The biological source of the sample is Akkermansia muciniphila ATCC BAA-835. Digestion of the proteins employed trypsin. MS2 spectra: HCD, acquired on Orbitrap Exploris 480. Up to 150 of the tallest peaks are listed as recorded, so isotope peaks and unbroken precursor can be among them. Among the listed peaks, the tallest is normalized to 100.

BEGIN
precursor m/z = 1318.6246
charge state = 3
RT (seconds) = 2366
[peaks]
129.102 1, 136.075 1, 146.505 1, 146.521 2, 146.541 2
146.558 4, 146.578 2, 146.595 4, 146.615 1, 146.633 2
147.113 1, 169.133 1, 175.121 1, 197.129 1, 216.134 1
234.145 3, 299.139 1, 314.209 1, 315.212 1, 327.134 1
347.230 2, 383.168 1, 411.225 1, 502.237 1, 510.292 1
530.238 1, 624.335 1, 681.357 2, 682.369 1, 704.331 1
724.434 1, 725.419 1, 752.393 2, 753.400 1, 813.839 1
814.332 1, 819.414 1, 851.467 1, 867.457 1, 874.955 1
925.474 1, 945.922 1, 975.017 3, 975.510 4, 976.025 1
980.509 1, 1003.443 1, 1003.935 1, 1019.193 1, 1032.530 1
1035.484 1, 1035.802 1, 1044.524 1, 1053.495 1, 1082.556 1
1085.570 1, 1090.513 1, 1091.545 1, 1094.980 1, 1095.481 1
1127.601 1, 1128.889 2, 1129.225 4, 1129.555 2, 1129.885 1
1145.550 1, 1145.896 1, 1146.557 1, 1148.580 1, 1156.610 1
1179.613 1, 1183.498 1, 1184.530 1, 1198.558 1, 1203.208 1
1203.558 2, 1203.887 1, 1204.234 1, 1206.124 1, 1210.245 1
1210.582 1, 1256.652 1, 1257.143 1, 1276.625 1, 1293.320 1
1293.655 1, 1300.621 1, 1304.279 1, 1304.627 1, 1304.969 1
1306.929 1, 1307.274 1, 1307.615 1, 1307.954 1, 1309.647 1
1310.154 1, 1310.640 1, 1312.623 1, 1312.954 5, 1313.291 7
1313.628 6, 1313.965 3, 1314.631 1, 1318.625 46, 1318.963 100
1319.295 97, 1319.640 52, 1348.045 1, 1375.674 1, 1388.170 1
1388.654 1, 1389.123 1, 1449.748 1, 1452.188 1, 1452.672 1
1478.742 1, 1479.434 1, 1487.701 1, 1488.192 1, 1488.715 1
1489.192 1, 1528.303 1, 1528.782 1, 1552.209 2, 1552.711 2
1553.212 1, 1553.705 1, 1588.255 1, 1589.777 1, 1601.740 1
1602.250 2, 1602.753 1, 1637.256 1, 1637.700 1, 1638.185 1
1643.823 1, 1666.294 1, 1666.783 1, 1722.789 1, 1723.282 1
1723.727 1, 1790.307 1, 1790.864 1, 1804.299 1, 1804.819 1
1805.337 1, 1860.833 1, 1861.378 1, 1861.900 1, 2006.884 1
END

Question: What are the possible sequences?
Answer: YYAGDNSERQEETTFVDVTLWNRQAEVAGNYLSK [99%]

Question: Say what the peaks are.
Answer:
129.102  y1-H2O
136.075  imm(Y)
147.113  y1
216.134  y2-H2O
234.145  y2
299.139  a2
314.209  internal-VTL
327.134  b2
347.230  y3
510.292  y4
624.335  y5
681.357  y6
752.393  y7
753.400  y7 13C
813.839  b14-H2O 2+
851.467  y8
874.955  y15 2+
925.474  y16 2+
945.922  b16 2+
975.017  y17 2+
975.510  y17 2+ 13C
980.509  y9
1003.443  b17 2+
1032.530  y18 2+
1094.980  b19-NH3 2+
1095.481  b19-NH3 2+ 13C
1179.613  y11
1206.124  y21 2+
1256.652  y22 2+
1257.143  y22 2+ 13C
1312.623  prec-H2O 3+
1312.954  prec-NH3 3+
1313.291  prec-NH3 3+ 13C
1313.628  prec-NH3 3+ 13C2
1313.965  prec-NH3 3+ 13C3
1318.625  prec 3+
1318.963  prec 3+ 13C
1319.295  prec 3+ 13C2
1319.640  prec 3+ 13C3
1449.748  y13
1452.188  b24 2+
1487.701  b25 2+
1488.192  b25 2+ 13C
1552.209  b26 2+
1552.711  b26 2+ 13C
1553.212  b26 2+ 13C2
1553.705  b26 2+ 13C3
1601.740  b27 2+
1602.250  b27 2+ 13C
1602.753  b27 2+ 13C2
1637.256  b28 2+
1722.789  b30 2+
1723.282  b30 2+ 13C
1804.299  b31 2+

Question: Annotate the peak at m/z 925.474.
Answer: The signal at m/z 925.474 is annotated y16 2+: the last 16 residues (TLWNRQAEVAGNYLSK), charge 2+.

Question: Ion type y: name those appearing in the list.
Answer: y1, y2, y3, y4, y5, y6, y7, y8, y9, y11, y13, y15, y16, y17, y18, y21 and y22.

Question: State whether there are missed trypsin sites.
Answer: 2 missed, following R9 and R23.